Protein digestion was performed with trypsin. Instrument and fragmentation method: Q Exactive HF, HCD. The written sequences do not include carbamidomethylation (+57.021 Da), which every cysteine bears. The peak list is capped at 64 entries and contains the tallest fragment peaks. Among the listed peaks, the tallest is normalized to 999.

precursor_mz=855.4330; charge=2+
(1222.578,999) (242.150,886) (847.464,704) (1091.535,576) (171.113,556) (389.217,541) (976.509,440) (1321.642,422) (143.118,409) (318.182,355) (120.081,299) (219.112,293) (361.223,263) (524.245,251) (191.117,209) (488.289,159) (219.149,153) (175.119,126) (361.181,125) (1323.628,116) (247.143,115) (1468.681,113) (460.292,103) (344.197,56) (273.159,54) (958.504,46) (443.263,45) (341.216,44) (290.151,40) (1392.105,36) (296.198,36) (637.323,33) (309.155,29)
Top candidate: AVAFVMDEPLLYGER, 0.99
Modified residues: none | Formula: C78H120N18O23S | Matched intensity: 93% | Bonds covered: 11 of 14 | Residues whose order the peaks leave open: A1-V2, P9-L10, G13-E14
Peak assignments: 175.119 (y1); 361.181 (y3); 524.245 (y4); 637.323 (y5); 847.464 (y7); 976.509 (y8); 1091.535 (y9); 1222.578 (y10); 1321.642 (y11); 171.113 (b2); 242.150 (b3); 389.217 (b4); 488.289 (b5); 958.504 (y8-H2O); 143.118 (a2); 361.223 (a4); 460.292 (a5); 191.117 (internal AF-CO); 219.112 (internal AF); 219.149 (internal FV-CO); 247.143 (internal FV); 318.182 (internal VAF); 120.081 (imm(F))